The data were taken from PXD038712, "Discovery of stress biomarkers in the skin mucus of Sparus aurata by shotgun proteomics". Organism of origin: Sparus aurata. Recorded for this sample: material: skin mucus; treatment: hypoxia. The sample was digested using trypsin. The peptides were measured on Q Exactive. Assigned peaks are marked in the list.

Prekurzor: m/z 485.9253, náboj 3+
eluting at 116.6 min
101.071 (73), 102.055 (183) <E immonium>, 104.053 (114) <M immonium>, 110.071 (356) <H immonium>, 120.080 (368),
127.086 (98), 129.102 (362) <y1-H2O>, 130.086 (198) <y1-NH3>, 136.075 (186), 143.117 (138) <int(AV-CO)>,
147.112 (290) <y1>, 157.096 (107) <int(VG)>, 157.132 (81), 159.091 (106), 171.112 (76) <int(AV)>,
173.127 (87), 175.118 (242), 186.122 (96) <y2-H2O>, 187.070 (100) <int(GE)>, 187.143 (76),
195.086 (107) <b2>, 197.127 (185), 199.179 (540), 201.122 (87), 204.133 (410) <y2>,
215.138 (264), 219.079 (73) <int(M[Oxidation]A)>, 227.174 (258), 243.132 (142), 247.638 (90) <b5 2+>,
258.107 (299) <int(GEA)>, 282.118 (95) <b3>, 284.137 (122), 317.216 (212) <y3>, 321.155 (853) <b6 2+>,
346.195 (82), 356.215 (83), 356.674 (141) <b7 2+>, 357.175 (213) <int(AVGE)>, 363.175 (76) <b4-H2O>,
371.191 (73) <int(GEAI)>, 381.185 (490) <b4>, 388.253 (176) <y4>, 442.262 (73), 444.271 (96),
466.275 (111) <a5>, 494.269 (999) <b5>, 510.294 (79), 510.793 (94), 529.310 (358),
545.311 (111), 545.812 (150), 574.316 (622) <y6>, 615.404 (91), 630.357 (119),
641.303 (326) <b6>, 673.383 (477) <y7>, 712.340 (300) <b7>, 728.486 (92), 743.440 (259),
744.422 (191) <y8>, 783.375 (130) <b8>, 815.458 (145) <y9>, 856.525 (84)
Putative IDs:
- HGSVIM[Oxidation]AAVGEAIGK | high, 99%
Formula: C62H106N18O20S; Calculated monoisotopic mass: 1454.7551 Da; Share of listed intensity explained: 65%; Bond coverage: 12 of 14; Order not fixed by the main ion series: H1-G2, G10-E11